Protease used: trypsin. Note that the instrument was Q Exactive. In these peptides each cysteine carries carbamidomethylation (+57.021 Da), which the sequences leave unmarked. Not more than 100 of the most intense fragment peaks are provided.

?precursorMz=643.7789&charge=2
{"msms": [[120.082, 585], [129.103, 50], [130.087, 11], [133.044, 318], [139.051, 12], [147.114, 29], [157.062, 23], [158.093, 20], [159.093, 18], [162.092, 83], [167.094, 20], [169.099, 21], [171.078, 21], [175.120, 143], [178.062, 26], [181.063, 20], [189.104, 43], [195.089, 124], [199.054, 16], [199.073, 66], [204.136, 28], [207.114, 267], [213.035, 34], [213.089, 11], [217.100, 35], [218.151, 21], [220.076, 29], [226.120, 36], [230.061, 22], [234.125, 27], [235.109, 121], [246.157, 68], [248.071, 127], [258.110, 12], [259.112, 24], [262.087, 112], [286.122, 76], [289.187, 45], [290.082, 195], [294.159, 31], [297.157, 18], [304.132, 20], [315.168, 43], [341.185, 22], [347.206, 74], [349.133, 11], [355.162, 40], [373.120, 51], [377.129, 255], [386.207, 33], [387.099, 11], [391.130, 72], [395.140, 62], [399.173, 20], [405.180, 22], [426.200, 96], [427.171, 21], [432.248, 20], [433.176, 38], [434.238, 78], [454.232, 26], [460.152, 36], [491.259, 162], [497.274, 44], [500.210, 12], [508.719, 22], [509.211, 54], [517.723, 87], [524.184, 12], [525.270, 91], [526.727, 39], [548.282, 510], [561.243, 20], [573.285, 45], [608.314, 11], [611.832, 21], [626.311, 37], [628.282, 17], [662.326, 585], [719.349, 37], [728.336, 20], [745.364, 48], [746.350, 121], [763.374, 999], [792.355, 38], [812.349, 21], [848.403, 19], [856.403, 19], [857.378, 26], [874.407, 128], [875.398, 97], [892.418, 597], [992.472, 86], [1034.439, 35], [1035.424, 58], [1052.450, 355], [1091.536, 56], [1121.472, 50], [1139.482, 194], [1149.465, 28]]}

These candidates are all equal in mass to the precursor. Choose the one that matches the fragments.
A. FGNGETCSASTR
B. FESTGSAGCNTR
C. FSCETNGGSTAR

C. The b and y ions that match come to 3 for A, 2 for B and 15 for C.

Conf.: firm, 99%
Fragment matches: y1 +R = 175.120, y2 +A = 246.157, y3 +T = 347.206, y4 +S = 434.238, y5 +G = 491.259, y6 +G = 548.282, y7 +N = 662.326, y8 +T = 763.374, y9 +E = 892.418, y10 +C = 1052.450, y10++ = 526.727, y11 +S = 1139.482, b2 +FS = 235.109, b3 +C = 395.140, b4 +E = 524.184, y1-NH3 = 158.093, y8-H2O = 745.364, y8-NH3 = 746.350, y9-H2O = 874.407, y9-NH3 = 875.398, y10-H2O = 1034.439, y10-NH3 = 1035.424, y10-H2O++ = 517.723, y11-H2O = 1121.472, y11-H2O++ = 561.243, b2-H2O = 217.100, b3-H2O = 377.129, a2 = 207.114, internal-SC-CO = 220.076, internal-SC-H2O = 230.061, internal-SC = 248.071, internal-CE-CO = 262.087, internal-CE = 290.082, internal-CET-H2O = 373.120, internal-CET = 391.130, F immonium = 120.082, C(cam) immonium = 133.044